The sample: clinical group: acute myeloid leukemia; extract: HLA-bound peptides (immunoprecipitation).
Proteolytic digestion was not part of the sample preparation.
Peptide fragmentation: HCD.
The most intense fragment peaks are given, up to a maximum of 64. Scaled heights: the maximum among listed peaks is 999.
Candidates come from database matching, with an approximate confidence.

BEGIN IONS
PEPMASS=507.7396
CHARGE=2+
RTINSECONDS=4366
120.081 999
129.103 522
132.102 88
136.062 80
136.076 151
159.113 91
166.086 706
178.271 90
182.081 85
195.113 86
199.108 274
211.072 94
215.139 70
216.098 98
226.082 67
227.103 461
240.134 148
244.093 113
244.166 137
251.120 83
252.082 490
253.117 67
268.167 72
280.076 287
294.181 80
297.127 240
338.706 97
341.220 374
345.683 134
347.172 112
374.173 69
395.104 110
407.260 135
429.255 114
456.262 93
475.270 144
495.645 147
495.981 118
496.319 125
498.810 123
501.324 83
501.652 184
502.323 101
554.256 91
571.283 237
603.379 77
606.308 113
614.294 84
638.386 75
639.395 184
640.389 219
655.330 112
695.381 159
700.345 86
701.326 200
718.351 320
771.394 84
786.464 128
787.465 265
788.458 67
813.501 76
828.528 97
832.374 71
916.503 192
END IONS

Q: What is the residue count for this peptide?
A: Number of residues: 8.

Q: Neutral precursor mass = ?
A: 1013.465 Da, the result of (m/z minus 1.00728) times 2.

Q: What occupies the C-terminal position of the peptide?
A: Phenylalanine, written F.

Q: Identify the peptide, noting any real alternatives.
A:
1) NEKQAFMF [0.99]

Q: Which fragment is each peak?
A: y1 (166.086); y2 (297.127); b2 (244.093); b5 (571.283); b6 (718.351); b2-H2O (226.082); b5-NH3 (554.256); b6-H2O (700.345); b6-NH3 (701.326); b7-NH3 (832.374); a2 (216.098); internal QAF (347.172); internal KQAF (475.270); imm(F) (120.081)

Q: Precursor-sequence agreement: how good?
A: Theory gives m/z 507.7393; the error is then +0.6 ppm.